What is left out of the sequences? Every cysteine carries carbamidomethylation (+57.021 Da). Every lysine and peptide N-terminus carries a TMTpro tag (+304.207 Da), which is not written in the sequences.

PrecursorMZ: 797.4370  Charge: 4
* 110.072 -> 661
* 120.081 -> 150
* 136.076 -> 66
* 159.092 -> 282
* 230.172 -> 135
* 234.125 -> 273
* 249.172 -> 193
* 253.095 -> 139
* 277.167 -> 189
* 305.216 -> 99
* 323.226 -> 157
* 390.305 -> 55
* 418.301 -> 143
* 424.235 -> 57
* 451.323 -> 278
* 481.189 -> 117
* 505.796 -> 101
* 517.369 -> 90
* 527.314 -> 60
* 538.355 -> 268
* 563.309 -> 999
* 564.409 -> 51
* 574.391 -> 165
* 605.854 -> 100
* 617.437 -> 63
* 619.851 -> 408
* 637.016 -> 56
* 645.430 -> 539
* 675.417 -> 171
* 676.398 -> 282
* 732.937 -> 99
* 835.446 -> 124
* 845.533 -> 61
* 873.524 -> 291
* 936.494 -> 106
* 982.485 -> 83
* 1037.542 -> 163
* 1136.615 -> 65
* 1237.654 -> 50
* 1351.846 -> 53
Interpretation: IVGAPMHDLLLWNNATVTTCHSK [99%]
Modified residues: only the fixed ones
Chemical formula: C129[13C]14H230N34[15N]4O39S2
Matched intensity: 78%
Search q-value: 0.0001
Protein match: C-1-tetrahydrofolate synthase, cytoplasmic (Mthfd1, Q922D8)
Taxon: Mus musculus
Neutral mass: 3185.719 Da
Interpreted peaks: 110.072 [imm. H]; 159.092 [imm. W]; 253.095 [int(HD)]; 305.216 [cleaved tag]; 390.305 [a1+]; 418.301 [b1+]; 451.323 [y1+]; 481.189 [int(PMHD)]; 505.796 [b7++]; 517.369 [b2+]; 538.355 [y2+]; 563.309 [b8++]; 574.391 [b3+]; 617.437 [a4+]; 619.851 [b9++]; 645.430 [b4+]; 675.417 [y3+]; 676.398 [b10++]; 732.937 [b11++]; 835.446 [y4+]; 845.533 [a6+]; 873.524 [b6+]; 936.494 [y5+]; 1037.542 [y6+]; 1136.615 [y7+]; 1237.654 [y8+]

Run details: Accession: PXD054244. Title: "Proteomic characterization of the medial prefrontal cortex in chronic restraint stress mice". Sample origin: Mus musculus. Peptides were produced with trypsin as the protease. Data acquired on Orbitrap Fusion Lumos.